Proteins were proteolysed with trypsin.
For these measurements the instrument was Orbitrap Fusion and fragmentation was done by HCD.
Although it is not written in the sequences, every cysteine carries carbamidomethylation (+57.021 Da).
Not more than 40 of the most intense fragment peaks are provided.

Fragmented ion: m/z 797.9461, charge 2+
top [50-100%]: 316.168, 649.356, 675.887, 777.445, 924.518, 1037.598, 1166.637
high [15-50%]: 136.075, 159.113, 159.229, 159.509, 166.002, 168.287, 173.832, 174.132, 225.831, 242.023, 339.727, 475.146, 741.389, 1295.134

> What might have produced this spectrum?
LMALELFKPFVMR - 0.99

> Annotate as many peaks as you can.
b_3 (316.17), y_5 (649.36), y_11^2+ (675.89), y_6 (777.45), y_7 (924.52), y_8 (1037.60), y_9 (1166.64)